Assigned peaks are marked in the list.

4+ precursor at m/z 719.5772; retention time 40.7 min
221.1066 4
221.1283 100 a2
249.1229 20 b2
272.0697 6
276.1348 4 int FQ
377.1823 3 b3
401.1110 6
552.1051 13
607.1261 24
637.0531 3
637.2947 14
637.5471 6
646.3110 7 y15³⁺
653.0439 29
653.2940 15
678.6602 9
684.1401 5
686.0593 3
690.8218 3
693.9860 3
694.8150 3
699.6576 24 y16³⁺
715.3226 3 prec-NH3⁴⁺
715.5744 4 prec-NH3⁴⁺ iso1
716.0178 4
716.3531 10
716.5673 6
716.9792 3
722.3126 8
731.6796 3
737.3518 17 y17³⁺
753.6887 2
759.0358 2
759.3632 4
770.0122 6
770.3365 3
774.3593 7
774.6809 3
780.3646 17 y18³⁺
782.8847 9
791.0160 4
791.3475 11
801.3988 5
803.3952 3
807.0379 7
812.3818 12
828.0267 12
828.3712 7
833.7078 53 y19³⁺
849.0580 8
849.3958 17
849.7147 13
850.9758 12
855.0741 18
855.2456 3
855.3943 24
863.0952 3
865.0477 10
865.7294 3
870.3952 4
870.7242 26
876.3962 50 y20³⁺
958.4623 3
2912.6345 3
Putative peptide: TFQC(cam)ELC(cam)SYTC(cam)PRRSNLDRHM(ox)K [90%]
Theoretical neutral mass: 2874.2782 Da; Explained intensity: 42%; Cleavages seen: 6 of 21; Species: Homo sapiens

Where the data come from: The sample comes from Homo sapiens. Experimental condition: strain: U2OS; treatment: hydroxyurea; time: 2 h; extract: His10-SUMO-2 conjugate purification (denaturing). The digesting enzyme was trypsin. Fragmentation | HCD.